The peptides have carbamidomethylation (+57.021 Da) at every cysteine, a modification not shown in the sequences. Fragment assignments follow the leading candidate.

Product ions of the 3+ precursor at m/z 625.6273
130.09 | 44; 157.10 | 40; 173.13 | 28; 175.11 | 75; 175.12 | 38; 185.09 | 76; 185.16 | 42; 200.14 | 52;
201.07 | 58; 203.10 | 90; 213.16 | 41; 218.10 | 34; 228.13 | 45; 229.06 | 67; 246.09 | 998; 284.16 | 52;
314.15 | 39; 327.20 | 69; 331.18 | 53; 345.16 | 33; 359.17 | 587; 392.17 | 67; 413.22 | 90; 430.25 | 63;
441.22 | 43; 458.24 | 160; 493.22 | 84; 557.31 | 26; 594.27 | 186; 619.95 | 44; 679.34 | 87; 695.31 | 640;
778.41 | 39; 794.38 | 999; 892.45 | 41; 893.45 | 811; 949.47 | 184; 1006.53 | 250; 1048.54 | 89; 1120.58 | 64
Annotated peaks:
- y1, 175.12
- precursor-NH3(3+), 619.95
Ranked matches: {"QMLSDSHGVQTHMTFR": "low"}
Apparently also in the isolation window: MNIVVTTTGCR, 2+, precursor 626.31. Ions: b2 246.09, b3 359.17, y3 392.17, b4 458.24, y4 493.22, b5 557.31, y5 594.27, y6 695.31, y7 794.38, y8 893.45, y9 1006.53, y10 1120.58

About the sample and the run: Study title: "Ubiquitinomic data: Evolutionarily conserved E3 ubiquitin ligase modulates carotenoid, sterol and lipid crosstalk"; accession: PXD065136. Biological source: Phaffia rhodozyma. Recorded for this sample: strain: CBS 6938; material: cells; time: 12 h culture; extract: K-ε-GG ubiquitin remnant peptide enrichment. Protease for the digest: trypsin. Acquisition: HCD on Q Exactive HF-X.